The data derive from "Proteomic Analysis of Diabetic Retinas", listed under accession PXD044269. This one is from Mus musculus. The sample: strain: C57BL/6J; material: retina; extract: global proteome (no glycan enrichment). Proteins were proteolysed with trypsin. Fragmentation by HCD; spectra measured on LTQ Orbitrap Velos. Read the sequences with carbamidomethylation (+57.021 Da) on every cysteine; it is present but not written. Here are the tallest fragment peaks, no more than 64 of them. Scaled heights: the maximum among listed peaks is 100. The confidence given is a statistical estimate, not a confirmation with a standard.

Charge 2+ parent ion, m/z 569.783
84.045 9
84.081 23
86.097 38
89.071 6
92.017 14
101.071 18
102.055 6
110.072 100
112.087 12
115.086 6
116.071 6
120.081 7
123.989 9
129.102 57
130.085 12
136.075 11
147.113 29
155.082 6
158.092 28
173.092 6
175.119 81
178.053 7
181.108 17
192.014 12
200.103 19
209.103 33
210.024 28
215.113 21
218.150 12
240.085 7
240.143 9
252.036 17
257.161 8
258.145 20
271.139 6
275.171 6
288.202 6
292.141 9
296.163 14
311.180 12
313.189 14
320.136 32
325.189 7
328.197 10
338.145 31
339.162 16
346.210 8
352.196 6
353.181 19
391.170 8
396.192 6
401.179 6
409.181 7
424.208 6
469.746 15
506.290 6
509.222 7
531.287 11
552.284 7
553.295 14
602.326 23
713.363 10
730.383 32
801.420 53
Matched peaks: 175.119 y1, 531.287 y4, 602.326 y5, 730.383 y6, 801.420 y7, 469.746 y8(2+), 338.145 b3, 409.181 b4, 158.092 y1-NH3, 401.179 y3-NH3, 713.363 y6-NH3, 320.136 b3-H2O, 391.170 b4-H2O, 102.055 a1, 173.092 a2, 181.108 internal AH-CO, 200.103 internal AQ, 209.103 internal AH, 271.139 internal AQA, 313.189 internal QAL, 84.045 imm(E-H2O), 86.097 imm(L/I), 101.071 imm(Q), 110.072 imm(H), 112.087 imm(R-NH3)
Proposed sequence: EAHAQALQDR, almost certain
Modified residues: none; Chemical formula: C46H75N17O17; Monoisotopic mass: 1137.5527 Da; Intensity explained: 56%; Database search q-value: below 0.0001; From protein: Rootletin (Crocc, Q8CJ40); Position in protein: 1669-1678; Residues the ladder does not order: E1-A2, L7-D9